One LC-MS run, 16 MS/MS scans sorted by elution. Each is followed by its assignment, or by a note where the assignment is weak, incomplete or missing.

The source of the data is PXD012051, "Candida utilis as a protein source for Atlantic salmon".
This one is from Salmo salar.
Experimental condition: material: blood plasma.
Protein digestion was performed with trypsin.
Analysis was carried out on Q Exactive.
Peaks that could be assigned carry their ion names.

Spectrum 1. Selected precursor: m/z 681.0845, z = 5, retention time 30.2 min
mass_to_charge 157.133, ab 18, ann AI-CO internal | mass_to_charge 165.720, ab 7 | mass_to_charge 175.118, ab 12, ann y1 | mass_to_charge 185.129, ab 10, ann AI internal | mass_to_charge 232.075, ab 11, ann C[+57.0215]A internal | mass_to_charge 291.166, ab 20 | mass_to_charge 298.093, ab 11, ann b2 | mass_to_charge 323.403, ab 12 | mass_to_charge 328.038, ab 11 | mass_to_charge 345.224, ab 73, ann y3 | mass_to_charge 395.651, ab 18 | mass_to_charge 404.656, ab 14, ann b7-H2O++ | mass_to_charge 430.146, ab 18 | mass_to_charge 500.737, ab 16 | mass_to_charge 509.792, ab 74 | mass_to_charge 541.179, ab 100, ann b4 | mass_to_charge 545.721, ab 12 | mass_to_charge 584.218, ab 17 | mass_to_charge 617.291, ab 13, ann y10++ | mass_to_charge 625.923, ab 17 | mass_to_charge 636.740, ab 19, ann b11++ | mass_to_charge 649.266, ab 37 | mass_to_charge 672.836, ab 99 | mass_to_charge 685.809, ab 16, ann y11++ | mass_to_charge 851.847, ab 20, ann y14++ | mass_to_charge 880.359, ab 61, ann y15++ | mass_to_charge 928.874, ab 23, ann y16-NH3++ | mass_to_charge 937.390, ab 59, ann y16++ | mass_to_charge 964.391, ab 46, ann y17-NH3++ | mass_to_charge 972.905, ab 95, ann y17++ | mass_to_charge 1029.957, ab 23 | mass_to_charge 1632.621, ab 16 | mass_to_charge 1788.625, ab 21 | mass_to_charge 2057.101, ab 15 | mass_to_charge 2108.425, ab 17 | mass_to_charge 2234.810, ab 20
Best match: HC[+57.0215]DQPSTATNC[+57.0215]AIANGGC[+57.0215]DHEC[+57.0215]QNNKDGLR isolated at M+1
Est. probability: 90%
Other candidates: none in contention
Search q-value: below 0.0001

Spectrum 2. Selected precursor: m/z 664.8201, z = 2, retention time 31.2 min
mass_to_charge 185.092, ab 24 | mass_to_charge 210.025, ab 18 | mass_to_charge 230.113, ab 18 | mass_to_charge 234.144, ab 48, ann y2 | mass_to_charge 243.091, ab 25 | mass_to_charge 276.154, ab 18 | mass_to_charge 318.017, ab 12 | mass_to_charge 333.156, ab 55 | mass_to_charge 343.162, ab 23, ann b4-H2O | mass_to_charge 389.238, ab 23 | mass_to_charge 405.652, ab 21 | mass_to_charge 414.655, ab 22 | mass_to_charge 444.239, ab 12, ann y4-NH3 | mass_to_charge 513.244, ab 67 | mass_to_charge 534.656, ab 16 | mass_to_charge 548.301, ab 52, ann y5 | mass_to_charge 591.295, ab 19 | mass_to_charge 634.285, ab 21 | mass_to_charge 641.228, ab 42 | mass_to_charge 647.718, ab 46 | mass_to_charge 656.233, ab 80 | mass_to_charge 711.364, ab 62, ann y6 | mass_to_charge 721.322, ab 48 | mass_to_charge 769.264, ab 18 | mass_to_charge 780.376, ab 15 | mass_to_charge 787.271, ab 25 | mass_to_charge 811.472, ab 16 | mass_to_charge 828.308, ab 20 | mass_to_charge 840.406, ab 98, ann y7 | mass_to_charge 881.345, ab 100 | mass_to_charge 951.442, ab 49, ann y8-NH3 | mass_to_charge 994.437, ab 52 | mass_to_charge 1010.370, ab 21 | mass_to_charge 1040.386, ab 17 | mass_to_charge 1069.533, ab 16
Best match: ASTTQEYSNLSK
Est. probability: 90%
Other candidates: none in contention
Mass error: +0.1 ppm | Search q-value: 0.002

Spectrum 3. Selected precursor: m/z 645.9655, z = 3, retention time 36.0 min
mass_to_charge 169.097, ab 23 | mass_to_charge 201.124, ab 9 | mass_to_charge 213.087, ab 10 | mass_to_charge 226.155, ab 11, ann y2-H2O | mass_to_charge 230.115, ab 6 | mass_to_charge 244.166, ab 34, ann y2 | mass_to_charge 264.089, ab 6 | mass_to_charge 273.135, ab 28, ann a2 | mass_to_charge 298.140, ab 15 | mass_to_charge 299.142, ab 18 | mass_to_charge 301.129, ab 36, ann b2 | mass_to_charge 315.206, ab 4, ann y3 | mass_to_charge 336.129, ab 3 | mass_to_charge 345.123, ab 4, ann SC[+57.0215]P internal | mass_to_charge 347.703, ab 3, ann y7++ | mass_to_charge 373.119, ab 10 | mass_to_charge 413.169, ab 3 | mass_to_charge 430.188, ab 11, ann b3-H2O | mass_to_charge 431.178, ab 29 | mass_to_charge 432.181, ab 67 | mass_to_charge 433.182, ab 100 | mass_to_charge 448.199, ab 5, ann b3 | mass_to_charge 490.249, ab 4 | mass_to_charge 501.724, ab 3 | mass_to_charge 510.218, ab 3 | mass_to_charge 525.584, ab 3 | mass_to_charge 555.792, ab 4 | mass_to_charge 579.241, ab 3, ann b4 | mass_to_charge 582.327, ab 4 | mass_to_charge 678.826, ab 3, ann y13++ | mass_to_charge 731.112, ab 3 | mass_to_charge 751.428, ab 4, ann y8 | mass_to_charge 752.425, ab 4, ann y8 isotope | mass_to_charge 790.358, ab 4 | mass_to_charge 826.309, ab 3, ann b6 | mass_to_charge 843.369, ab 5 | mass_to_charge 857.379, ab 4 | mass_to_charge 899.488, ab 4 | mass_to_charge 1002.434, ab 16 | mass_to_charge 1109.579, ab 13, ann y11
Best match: HYFMSC[+57.0215]PNFGHGGKAPK isolated at M+1
Est. probability: 99%
Other candidates: none in contention
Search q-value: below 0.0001

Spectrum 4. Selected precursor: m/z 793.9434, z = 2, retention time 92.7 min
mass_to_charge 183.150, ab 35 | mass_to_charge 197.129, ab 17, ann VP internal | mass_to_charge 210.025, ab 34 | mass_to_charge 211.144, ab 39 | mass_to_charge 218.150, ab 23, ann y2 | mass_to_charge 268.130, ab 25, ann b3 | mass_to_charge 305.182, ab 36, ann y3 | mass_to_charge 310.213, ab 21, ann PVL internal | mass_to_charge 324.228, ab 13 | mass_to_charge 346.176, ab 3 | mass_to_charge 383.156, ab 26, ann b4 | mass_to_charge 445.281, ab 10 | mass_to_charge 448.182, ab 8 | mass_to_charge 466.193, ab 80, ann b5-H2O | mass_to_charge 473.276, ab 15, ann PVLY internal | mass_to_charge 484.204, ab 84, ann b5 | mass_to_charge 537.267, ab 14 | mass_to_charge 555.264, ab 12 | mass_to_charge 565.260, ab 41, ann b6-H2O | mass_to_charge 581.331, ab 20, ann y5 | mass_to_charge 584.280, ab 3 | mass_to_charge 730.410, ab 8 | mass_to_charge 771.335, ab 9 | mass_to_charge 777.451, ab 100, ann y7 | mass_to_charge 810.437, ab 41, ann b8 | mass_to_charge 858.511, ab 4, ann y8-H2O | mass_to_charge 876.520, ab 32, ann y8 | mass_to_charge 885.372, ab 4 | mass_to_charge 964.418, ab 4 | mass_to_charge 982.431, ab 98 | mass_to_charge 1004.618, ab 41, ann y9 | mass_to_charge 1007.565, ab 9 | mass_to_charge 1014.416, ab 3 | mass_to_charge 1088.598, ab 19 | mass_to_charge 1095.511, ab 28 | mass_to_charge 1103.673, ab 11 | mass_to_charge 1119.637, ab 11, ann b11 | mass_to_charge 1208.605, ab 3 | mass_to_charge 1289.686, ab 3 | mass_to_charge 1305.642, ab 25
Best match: LN[-17.0265]GDTVKVPVLYSAK
Est. probability: 70%
Other candidates: none in contention

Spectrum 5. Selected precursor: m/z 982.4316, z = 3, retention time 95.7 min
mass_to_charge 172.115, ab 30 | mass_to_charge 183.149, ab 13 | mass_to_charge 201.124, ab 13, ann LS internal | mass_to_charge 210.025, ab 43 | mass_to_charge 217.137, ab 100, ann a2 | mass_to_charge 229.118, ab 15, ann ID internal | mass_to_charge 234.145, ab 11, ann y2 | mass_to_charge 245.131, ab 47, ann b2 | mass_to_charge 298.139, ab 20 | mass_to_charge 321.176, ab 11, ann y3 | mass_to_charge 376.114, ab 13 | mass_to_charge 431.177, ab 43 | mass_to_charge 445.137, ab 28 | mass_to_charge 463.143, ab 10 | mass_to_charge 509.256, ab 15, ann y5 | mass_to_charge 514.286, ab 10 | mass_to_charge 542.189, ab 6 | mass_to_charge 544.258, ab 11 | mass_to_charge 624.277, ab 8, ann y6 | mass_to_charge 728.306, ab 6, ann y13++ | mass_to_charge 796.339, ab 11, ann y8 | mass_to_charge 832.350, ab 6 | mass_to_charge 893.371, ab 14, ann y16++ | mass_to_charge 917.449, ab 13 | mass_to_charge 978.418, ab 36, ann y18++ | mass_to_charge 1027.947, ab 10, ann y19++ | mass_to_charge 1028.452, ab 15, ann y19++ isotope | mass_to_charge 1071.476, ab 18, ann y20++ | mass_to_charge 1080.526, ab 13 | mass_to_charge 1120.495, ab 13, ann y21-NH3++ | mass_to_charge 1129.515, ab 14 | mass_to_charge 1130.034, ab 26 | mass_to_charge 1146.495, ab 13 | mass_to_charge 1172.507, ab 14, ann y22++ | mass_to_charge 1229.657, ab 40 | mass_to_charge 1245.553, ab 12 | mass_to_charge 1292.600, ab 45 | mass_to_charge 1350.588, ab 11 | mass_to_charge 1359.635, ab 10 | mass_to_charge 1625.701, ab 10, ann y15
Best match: MIIDESN[+0.9840]SVGLC[+57.0215]GLSWDRDGDDSTSSK
Est. probability: 85%
Other candidates: MIIDESNSVGLC[+57.0215]GLSWDRDGDDSTSSK isolated at M+1 (5%)
Deamidation and a 13C precursor both add about 1 Da.
Mass error: +0.9 ppm

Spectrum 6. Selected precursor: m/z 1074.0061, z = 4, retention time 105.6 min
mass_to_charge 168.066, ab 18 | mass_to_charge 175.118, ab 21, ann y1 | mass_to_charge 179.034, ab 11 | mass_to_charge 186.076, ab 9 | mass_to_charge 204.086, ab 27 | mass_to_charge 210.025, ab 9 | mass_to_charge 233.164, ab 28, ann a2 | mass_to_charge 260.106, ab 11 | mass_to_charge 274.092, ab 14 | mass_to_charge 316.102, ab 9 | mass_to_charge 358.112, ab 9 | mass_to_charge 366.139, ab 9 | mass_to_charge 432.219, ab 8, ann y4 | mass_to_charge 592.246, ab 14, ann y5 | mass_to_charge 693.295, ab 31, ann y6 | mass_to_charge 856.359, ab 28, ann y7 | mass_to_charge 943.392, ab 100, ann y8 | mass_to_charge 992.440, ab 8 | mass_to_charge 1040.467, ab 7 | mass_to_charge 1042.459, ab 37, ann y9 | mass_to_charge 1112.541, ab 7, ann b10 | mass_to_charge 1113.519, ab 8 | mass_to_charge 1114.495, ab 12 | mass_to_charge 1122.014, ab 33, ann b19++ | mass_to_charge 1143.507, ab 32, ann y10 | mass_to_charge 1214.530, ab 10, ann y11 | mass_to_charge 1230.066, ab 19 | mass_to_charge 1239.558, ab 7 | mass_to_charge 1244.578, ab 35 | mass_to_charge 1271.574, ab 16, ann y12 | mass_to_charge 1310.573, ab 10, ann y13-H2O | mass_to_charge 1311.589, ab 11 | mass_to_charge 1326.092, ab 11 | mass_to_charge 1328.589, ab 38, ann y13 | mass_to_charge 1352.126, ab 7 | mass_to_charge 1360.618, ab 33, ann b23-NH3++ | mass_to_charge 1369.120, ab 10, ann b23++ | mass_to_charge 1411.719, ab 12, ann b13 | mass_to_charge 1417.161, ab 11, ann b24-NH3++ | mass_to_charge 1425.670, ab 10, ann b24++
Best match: FISGSQNQHLSVIQYHC[+57.0215]NEPFYSLLGGATVSYTC[+57.0215]AADR isolated at M+2
Est. probability: 90%
Other candidates: none in contention
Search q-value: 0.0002

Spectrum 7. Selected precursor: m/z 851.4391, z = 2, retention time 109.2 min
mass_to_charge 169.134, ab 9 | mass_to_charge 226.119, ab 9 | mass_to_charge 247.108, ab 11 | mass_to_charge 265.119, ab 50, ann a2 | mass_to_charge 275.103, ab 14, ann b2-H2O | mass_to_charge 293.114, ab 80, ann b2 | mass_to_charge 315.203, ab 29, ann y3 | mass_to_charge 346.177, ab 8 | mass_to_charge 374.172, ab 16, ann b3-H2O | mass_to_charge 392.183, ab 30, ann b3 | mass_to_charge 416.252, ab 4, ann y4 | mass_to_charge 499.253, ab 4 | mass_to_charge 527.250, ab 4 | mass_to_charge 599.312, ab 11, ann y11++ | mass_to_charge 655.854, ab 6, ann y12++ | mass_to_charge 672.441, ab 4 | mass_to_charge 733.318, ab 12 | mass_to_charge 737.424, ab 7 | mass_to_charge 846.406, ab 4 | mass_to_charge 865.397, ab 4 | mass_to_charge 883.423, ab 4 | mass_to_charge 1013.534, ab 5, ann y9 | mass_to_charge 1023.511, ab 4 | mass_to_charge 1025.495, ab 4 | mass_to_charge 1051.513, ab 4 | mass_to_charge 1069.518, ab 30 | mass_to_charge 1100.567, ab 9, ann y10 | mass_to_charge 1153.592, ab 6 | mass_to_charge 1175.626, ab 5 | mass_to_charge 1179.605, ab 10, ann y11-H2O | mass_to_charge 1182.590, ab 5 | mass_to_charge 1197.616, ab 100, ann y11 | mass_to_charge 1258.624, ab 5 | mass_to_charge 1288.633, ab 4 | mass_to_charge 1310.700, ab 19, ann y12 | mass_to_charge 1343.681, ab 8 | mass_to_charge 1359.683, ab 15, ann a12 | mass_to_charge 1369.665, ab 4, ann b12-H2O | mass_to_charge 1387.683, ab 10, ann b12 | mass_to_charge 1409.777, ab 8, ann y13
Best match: EYVLPSFEVSLTPAK, carrying a sodium ion in place of a proton (+21.982 Da) at an undetermined site
Est. probability: 90%
Other candidates: none in contention

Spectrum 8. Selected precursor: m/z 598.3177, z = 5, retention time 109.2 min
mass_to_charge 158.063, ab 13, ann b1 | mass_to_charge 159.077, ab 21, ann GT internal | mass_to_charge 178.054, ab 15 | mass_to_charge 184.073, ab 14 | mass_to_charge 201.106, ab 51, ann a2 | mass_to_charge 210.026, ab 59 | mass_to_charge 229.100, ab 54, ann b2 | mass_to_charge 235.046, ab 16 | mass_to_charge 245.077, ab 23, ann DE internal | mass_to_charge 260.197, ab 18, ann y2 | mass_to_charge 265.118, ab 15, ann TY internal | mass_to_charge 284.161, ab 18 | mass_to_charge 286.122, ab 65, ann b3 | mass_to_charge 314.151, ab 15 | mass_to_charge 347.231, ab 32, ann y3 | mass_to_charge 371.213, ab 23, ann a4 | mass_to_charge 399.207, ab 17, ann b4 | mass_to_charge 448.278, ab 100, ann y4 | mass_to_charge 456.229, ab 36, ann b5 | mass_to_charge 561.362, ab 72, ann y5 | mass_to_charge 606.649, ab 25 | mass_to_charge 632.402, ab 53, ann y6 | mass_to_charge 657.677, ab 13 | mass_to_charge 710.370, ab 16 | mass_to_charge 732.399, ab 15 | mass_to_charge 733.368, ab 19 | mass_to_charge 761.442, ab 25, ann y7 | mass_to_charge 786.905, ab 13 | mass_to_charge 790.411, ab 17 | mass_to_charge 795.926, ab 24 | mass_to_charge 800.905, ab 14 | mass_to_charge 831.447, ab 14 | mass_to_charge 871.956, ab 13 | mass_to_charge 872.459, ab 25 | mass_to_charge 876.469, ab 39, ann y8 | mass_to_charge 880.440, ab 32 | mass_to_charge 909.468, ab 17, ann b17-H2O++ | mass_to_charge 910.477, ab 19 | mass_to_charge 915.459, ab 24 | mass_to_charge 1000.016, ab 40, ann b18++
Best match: [+26.0157]-MAGLGLYGHYVRPHVGTYLDEAITSIK
Est. probability: 90%
Other candidates: none in contention
Mass error: +4.9 ppm | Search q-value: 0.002

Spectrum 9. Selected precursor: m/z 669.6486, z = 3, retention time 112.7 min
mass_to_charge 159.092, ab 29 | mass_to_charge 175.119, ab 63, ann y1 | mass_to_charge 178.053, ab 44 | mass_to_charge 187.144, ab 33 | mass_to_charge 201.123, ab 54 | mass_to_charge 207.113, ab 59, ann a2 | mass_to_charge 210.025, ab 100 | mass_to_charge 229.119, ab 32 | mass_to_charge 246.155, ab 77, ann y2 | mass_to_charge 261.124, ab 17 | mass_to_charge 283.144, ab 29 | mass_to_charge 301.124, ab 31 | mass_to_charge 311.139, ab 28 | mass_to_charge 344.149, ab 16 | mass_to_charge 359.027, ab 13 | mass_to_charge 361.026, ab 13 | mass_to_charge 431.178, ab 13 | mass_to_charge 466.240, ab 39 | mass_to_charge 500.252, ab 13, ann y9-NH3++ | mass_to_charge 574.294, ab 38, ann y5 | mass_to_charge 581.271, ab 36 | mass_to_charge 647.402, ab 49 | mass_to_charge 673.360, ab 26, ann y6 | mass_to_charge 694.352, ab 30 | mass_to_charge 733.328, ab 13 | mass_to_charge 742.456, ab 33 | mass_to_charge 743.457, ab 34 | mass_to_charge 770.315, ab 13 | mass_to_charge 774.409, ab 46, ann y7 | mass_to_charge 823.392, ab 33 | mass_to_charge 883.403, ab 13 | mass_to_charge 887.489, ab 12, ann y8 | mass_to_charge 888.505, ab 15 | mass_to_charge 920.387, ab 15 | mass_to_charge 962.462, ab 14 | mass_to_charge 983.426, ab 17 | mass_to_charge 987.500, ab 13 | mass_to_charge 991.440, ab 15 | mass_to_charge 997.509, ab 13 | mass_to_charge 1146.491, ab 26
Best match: SFFYVDDDELTVNVDAR isolated at M+2
Est. probability: 90%
Other candidates: none in contention
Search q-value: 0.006

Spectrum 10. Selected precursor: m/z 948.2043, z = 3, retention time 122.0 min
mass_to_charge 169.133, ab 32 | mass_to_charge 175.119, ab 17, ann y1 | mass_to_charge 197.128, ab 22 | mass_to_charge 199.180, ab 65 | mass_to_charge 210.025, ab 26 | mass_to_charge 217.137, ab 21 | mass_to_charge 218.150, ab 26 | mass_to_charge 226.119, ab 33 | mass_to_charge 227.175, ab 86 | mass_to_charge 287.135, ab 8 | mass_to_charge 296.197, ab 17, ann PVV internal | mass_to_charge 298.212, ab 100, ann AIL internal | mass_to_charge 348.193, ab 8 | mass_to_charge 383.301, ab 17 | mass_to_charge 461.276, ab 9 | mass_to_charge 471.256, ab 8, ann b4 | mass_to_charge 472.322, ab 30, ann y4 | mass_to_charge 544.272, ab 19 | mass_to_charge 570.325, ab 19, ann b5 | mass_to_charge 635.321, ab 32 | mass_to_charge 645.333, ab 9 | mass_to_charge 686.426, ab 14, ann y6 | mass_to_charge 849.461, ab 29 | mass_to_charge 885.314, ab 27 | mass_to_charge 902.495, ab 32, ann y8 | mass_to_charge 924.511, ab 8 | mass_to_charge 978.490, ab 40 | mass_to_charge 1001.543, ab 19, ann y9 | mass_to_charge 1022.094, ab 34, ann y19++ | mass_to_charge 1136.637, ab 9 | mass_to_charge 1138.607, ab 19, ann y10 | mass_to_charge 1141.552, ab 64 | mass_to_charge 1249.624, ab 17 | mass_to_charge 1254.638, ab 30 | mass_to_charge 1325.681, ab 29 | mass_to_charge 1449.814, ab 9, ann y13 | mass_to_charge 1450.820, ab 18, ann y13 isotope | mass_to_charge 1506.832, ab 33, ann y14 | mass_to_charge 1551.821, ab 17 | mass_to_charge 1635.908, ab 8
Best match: DIKNVDLPVVLQGPITHVTDVDAILR isolated at M+2
Est. probability: 85%
Other candidates: none in contention
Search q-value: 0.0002

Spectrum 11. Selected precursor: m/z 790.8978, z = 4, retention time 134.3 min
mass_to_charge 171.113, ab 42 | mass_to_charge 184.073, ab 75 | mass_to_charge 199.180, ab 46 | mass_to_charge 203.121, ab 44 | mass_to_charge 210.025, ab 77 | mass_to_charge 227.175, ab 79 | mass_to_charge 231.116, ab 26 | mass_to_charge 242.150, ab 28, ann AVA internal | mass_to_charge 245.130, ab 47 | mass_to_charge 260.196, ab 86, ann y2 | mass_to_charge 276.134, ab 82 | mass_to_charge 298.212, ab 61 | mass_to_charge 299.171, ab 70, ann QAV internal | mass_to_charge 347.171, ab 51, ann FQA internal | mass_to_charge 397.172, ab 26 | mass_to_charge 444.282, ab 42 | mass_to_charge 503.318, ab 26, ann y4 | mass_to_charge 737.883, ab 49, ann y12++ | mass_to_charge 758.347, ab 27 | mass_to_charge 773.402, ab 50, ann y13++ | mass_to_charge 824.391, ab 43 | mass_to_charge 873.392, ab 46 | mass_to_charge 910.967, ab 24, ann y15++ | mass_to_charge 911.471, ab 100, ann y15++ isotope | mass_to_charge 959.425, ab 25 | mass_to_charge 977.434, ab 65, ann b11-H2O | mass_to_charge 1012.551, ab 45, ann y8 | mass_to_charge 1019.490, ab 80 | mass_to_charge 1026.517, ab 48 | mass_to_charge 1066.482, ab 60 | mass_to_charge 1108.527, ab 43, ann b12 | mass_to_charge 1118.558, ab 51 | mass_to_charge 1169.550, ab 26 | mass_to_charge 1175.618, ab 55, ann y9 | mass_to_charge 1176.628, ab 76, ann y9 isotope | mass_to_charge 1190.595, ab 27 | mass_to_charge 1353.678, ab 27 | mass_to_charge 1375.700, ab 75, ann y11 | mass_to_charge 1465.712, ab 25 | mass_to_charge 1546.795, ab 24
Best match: VGGGYGSTQSTIMVFQAVAEYWSHVKDLK isolated at M+2
Est. probability: 85%
Other candidates: none in contention
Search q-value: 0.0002

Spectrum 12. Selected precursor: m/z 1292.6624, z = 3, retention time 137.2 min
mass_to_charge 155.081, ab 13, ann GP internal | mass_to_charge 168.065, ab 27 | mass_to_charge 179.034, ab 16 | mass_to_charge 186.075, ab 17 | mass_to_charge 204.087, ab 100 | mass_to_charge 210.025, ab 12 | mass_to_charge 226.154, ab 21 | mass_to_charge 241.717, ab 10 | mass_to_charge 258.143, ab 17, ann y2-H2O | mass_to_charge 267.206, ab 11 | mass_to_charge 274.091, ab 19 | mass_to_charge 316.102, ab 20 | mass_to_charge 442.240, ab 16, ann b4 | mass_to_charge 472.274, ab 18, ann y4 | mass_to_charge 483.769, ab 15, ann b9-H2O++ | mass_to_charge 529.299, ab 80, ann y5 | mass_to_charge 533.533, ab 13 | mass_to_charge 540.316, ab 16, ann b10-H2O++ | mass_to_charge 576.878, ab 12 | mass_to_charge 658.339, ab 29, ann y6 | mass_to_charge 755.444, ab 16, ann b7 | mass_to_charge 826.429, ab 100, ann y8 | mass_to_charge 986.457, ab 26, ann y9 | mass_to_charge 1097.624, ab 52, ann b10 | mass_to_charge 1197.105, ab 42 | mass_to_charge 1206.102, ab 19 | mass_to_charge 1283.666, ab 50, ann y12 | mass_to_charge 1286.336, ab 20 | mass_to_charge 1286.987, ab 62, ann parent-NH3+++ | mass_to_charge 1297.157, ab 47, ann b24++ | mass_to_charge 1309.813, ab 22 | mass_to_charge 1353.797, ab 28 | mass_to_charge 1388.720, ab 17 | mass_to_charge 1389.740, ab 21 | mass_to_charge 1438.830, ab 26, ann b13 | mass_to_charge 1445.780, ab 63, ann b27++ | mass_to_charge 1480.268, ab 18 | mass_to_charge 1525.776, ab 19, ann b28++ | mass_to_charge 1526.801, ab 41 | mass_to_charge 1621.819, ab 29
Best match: GRIDTIVQTLLVEAEGTQETVSHN[+0.9840]ALLC[+57.0215]PAEGPVEK
Est. probability: 65%
Other candidates: GRIDTIVQTLLVEAEGTQ[+0.9840]ETVSHNALLC[+57.0215]PAEGPVEK (20%)
The peaks do not settle the modification site.

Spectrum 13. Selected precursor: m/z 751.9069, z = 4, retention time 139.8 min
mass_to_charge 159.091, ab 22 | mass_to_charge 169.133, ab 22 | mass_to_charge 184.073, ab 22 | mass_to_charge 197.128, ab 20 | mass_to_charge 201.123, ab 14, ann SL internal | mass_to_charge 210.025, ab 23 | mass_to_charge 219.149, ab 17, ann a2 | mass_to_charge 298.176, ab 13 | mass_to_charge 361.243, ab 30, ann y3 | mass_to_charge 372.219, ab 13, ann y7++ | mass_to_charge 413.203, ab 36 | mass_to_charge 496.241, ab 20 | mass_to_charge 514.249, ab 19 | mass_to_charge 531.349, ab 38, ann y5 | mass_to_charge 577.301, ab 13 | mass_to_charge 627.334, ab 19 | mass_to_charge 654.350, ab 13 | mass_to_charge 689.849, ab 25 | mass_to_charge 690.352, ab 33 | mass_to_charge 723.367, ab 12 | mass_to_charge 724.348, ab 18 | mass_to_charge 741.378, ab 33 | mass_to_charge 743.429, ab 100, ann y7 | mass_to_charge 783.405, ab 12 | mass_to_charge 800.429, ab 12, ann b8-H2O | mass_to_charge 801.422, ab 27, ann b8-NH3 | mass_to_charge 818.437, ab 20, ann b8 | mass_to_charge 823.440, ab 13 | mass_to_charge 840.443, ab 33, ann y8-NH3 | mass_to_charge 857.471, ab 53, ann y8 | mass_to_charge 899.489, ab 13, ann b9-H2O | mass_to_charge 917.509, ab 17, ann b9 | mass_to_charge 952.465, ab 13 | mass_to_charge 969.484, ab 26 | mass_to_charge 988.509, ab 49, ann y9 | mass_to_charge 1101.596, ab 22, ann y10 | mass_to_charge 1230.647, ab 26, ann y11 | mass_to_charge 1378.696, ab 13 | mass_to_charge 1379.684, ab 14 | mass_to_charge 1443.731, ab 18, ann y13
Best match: VFSLNSGLVP[+15.9949]VTDTINVEIMNPDGITLK isolated at M+2
Est. probability: 90%
Other candidates: none in contention

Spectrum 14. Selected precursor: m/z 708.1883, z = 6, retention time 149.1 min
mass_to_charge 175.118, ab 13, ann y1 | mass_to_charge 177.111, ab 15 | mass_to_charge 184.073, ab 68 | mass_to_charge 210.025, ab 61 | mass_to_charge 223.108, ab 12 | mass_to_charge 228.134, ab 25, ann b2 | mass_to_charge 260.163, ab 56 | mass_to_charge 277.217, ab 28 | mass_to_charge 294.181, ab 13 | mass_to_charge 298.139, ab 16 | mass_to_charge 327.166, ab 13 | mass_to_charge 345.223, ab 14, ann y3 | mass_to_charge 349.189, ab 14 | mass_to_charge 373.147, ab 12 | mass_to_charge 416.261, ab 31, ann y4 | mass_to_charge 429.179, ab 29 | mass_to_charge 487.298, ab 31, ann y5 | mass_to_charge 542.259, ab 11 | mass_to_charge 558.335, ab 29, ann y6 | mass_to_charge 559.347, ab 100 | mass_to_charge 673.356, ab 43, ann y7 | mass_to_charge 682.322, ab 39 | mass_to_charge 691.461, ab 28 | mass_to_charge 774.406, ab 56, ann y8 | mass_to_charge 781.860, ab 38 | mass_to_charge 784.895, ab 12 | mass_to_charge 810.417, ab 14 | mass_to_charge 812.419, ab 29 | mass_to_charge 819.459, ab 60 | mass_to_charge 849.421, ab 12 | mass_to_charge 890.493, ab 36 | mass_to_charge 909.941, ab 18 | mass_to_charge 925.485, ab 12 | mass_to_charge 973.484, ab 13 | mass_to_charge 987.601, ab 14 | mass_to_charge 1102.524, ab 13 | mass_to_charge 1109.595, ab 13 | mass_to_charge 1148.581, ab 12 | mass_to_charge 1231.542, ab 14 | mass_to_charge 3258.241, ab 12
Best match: VQLSQSLDNLQQYAQTTSQSLAPYSEAFGAQLTDAAAAVR isolated at M+2
Est. probability: 20%
Other candidates: VQLSQSLDN[+0.9840]LQQYAQTTSQSLAPYSEAFGAQLTDAAAAVR isolated at M+1 (15%); VQLSQSLDNLQ[+0.9840]QYAQTTSQSLAPYSEAFGAQLTDAAAAVR isolated at M+1 (5%); VQLSQ[+0.9840]SLDNLQQYAQTTSQSLAPYSEAFGAQLTDAAAAVR isolated at M+1 (5%)
Deamidation and a 13C precursor both add about 1 Da.

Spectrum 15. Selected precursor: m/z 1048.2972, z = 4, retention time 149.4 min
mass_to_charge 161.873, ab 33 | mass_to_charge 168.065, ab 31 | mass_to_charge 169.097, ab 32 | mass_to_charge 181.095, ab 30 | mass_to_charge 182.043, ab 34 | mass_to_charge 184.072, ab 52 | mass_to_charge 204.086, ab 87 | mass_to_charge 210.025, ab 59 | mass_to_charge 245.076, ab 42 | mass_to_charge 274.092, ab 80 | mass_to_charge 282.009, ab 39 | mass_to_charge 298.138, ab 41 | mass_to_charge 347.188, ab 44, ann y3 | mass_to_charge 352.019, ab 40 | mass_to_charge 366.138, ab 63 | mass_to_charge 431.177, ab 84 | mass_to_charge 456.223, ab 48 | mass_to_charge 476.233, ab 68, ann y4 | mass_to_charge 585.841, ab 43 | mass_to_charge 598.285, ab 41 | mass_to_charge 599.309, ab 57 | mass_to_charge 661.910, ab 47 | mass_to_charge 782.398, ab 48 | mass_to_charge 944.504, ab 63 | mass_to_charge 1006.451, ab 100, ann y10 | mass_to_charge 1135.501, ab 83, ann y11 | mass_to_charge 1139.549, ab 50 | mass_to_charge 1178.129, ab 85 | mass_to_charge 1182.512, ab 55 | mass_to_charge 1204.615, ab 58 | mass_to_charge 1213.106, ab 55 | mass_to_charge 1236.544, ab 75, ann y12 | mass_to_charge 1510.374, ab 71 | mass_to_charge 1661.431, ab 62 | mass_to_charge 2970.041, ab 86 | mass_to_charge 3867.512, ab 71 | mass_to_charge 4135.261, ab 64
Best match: KEHITQTFPNINDLVKQSIFISVSVLTEGGGEMVEAEK isolated at M+2
Est. probability: 30%
Other candidates: KEHITQTFPN[+0.9840]INDLVKQSIFISVSVLTEGGGEMVEAEK isolated at M+1 (20%); KEHITQTFPNIN[+0.9840]DLVKQSIFISVSVLTEGGGEMVEAEK isolated at M+1 (5%)
Deamidation and a 13C precursor both add about 1 Da.

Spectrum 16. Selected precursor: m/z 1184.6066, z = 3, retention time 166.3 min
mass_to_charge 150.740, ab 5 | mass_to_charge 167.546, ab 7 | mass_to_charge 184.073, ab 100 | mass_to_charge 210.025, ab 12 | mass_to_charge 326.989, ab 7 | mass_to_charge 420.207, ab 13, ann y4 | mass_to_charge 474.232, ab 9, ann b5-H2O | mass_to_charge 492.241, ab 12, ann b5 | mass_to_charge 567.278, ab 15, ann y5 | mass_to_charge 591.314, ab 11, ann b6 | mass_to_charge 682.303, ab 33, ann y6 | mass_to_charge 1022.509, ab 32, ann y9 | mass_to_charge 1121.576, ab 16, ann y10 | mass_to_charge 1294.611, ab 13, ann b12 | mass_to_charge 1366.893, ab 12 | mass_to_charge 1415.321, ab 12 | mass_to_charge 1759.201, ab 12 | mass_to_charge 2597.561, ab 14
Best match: VSSFAVSPNYEILFFASDILEVVNIIDFSGEK isolated at M+2
Est. probability: 85%
Other candidates: none in contention
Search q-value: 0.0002